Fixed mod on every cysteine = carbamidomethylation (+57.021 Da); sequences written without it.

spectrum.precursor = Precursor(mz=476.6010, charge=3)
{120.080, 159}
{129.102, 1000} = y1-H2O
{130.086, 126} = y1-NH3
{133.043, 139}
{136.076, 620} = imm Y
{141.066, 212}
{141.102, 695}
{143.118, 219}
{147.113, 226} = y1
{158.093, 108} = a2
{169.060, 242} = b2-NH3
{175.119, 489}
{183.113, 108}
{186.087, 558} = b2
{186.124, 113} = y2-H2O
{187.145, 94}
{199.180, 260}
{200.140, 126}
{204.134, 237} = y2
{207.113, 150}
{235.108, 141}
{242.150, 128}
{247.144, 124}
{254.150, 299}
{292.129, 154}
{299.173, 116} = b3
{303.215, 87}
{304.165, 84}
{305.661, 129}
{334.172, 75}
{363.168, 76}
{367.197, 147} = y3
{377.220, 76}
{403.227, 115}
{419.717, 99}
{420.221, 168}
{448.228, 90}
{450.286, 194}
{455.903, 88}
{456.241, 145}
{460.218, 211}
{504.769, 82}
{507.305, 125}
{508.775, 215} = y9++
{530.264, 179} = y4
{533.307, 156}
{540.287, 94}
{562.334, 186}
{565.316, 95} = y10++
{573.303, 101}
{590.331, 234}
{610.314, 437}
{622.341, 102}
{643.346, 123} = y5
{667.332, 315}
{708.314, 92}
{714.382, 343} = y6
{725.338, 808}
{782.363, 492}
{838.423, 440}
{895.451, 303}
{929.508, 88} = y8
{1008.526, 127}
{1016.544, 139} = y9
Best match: ANLLSSKALYYGK
Probability: 99%
Alternative assignments: none close
Molecular formula: C66H106N16O19
Monoisotopic mass: 1426.7820 Da
Matched intensity: 34%
Bonds covered: 10 of 12
Source protein: ATP synthase subunit g, mitochondrial (ATP20, Q12233)

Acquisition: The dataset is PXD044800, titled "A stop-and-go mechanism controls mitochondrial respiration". The sample derives from Saccharomyces cerevisiae. The sample: material: mitochondria. Protease for the digest: trypsin. Measurements were performed with Orbitrap Exploris 480 as the instrument.